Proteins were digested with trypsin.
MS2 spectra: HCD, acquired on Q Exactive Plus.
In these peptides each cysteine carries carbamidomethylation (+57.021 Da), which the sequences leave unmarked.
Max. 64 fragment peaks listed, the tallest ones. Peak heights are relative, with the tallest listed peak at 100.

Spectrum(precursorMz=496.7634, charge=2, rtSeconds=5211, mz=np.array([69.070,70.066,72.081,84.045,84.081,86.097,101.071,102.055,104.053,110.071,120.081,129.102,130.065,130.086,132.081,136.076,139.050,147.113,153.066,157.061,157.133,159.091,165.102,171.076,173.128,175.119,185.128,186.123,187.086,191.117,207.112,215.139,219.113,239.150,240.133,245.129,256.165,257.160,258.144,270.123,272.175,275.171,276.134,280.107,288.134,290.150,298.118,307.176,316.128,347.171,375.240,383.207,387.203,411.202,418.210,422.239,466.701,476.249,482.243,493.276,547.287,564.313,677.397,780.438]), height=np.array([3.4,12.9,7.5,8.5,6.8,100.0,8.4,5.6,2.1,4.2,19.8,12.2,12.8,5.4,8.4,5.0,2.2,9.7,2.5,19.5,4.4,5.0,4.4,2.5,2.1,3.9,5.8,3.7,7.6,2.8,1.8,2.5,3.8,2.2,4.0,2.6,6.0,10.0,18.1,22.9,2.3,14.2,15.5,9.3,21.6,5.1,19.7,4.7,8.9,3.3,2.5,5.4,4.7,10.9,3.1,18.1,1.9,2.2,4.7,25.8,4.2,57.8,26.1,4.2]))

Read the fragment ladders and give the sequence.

The precursor ion at m/z 496.7634 carries charge 2+, so its neutral mass is 991.512 Da.

Start at 19.018 (water plus a proton) and follow the y series from the C-terminus:
y1 147.113: +128.095 = K
y2 275.171: +128.058 = Q
y3 422.239: +147.068 = F
y4 493.276: +71.037 = A
y5 564.313: +71.037 = A
y6 677.397: +113.084 = L/I
From the last y ion up to MH+: 315.12 = a gap that may be E + W (this step gives no order)

Sequence with mass gaps: [315.12]LAAFQK. Mass does not tell L from I, so L stands for either.

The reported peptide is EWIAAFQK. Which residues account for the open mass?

- EW: calculated 315.122, observed 315.12
Whole peptide: calculated 991.513 Da, measured 991.512.

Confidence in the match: 99%
Peak labels:
ion	m/z
y1	147.113
y2	275.171
y3	422.239
y4	493.276
y5	564.313
y6	677.397
b2	316.128
y1-H2O	129.102
y1-NH3	130.086
y2-H2O	257.160
y2-NH3	258.144
y4-NH3	476.249
y5-NH3	547.287
b2-H2O	298.118
b3-H2O	411.202
b4-H2O	482.243
a1	102.055
a2	288.134
internal IA-CO	157.133
internal IA	185.128
internal AF-CO	191.117
internal AF	219.113
internal IAA	256.165
internal FQ	276.134
internal AAF	290.150
internal AFQ	347.171
internal AAFQ	418.210
imm E-H2O	84.045
imm K-NH3	84.081
imm L/I	86.097
imm Q	101.071
imm F	120.081
imm W	159.091